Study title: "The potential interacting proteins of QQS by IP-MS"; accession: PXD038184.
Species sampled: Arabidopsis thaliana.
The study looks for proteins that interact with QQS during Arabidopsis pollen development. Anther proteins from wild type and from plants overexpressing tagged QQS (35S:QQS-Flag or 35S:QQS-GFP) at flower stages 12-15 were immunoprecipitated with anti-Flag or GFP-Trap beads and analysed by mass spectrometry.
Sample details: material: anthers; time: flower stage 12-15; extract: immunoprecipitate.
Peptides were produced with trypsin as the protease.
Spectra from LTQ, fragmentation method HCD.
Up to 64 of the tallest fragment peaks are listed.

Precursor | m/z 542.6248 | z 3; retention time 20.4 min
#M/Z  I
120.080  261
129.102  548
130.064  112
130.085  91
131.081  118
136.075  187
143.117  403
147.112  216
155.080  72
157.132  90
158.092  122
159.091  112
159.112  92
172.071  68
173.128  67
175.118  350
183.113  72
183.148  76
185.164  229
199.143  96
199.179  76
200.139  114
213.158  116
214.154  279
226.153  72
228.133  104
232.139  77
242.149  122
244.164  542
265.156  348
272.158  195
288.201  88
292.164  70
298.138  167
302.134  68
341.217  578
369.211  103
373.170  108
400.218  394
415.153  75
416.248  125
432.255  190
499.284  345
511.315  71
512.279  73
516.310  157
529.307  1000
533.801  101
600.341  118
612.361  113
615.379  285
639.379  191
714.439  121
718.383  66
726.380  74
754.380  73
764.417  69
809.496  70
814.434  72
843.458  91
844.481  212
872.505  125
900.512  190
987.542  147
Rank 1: [Carbamidomethyl]-TIQVLAGDGNAPGSIR
Reliability: 70%
Runners-up: none
Precursor neutral mass: 1624.853 Da
Peak annotations: y(5) 529.307 | int IQV 341.217 | a(2) 244.164 | b(3) 400.218 | y(1) 175.118 | y(5)++ 265.156 | b(4) 499.284 | b(2) 272.158 | y(4) 432.255 | int LAG 242.149 | y(1)-NH3 158.092 | a(1) 131.081 | y(6) 600.341 | b(5) 612.361 | y(2) 288.201 | y(8)-NH3 754.380 | y(5)-NH3 512.279 | y(6)-NH3++ 292.164